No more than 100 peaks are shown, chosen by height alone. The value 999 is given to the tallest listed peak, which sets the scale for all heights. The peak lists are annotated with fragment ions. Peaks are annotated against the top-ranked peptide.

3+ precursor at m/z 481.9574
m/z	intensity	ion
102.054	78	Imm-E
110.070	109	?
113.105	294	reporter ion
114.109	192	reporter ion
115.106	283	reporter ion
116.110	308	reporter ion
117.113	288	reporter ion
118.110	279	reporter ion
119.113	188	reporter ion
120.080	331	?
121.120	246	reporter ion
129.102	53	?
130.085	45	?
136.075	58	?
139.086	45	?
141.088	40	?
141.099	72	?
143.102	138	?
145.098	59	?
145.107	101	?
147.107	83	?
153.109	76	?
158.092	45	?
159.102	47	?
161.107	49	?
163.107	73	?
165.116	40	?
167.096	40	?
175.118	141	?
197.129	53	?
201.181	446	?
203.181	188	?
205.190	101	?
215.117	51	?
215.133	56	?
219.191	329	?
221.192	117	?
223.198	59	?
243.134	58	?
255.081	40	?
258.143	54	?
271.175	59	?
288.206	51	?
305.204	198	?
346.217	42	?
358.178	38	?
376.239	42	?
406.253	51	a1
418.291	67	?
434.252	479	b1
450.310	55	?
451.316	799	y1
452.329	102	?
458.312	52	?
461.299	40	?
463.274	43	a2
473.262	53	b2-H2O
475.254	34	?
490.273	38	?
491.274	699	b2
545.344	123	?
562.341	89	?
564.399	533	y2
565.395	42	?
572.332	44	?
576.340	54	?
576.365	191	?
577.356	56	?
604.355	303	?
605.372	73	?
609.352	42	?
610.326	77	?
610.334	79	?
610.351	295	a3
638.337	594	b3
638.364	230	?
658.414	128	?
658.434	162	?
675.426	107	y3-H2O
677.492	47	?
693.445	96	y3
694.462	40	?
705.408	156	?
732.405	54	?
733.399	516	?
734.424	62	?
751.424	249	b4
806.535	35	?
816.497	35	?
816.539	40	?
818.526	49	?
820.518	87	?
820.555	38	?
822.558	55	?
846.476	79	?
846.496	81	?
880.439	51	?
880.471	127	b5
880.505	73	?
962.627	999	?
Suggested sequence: (itraq8)-EGFIELK(itraq8)
Estimated probability: 50%
Next best: (itraq8)-EGFLELK(itraq8) (prob. 50%)
Leucine and isoleucine cannot be told apart here.
Measured neutral mass: 1442.850 Da

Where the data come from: Origin (species): Arachis hypogaea. Conditions of this sample: run type: fraction series; material: shell; extract: high-pH reversed-phase peptide fraction; itraq channels: mixed treatment conditions. The digesting enzyme was trypsin. Acquisition instrument: TripleTOF 5600.